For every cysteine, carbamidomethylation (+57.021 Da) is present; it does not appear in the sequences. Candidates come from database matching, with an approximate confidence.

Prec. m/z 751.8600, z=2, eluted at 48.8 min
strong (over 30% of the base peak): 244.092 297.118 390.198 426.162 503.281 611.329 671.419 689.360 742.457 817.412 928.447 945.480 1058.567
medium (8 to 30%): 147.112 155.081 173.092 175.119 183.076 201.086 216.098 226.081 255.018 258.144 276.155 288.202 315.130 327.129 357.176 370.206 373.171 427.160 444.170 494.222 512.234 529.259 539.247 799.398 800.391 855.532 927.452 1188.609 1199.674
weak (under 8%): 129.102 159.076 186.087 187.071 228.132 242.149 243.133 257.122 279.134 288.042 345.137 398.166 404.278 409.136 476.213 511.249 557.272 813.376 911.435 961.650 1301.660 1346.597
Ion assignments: 147.11 [y1] | 276.16 [y2] | 390.20 [y3] | 503.28 [y4] | 689.36 [y5] | 817.41 [y6] | 945.48 [y7] | 1058.57 [y8] | 201.09 [b2] | 315.13 [b3] | 444.17 [b4] | 813.38 [b7] | 129.10 [y1-H2O] | 258.14 [y2-H2O] | 373.17 [y3-NH3] | 800.39 [y6-NH3] | 928.45 [y7-NH3] | 183.08 [b2-H2O] | 297.12 [b3-H2O] | 426.16 [b4-H2O] | 539.25 [b5-H2O] | 173.09 [a2] | 186.09 [internal AN] | 216.10 [internal NE-CO] | 226.08 [internal NE-H2O] | 228.13 [internal IN] | 242.15 [internal LQ] | 243.13 [internal EL] | 244.09 [internal NE] | 257.12 [internal QQ] | 357.18 [internal NEL] | 370.21 [internal LQQ]
Call: EANELQQWINEK as its M+1 isotope, fairly confident, 90%
Mods: none
Calculated monoisotopic mass: 1500.7209 Da
Intensity explained: 68%
Cleavages seen: 10 of 11
Order not fixed by the main ion series: E1-A2

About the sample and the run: The sample was taken from Homo sapiens. Digested with trypsin. Ion dissociation was performed by HCD.